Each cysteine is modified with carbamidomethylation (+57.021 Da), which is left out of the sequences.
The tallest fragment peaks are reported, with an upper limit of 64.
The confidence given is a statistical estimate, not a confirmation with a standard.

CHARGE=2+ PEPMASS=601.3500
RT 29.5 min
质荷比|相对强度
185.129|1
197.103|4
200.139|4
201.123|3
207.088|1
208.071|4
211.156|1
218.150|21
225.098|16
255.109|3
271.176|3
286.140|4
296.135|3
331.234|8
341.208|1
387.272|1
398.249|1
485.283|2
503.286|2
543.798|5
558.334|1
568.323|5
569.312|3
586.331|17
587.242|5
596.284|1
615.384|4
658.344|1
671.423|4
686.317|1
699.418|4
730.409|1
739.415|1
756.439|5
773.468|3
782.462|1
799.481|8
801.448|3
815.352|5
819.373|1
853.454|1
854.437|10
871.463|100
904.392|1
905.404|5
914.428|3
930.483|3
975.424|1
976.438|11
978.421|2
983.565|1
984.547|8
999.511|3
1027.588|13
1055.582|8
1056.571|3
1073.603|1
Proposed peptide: RVAASTLGDIAK, 0.99
Modified residues: none; Calculated monoisotopic mass: 1200.6826 Da; Precursor mass error: +2.3 ppm; Share of listed intensity explained: 67%; Bond coverage: 8 of 11; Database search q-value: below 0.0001; Protein: Sperm-associated antigen 6 (LMXM_20_1400, E9AUS9)
Peaks accounted for: 185.129 is internal IA, 200.139 is y_2-H2O, 201.123 is y_2-NH3, 218.150 is y_2, 286.140 is internal LGD, 331.234 is y_3, 341.208 is b_7-H2O^2+, 398.249 is b_4, 485.283 is b_5, 503.286 is y_5, 558.334 is a_6, 568.323 is b_6-H2O, 586.331 is b_6, 671.423 is a_7, 699.418 is b_7, 739.415 is b_8-NH3, 756.439 is b_8, 853.454 is b_9-H2O, 854.437 is b_9-NH3, 871.463 is b_9, 984.547 is b_10, 1027.588 is y_11-H2O, 1055.582 is b_11

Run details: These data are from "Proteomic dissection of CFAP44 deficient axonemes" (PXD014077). This one is from Leishmania mexicana MHOM/GT/2001/U1103. Recorded for this sample: strain: MHOM/GT/2001/U1103 Cas9 T7; material: flagellar skeletons (axonemes) of promastigotes; genotype: parental (Cas9 T7); extract: detergent- and salt-insoluble flagellar skeleton fraction. Enzyme used for proteolysis: trypsin. Precursors were fragmented using HCD; instrument: Q Exactive.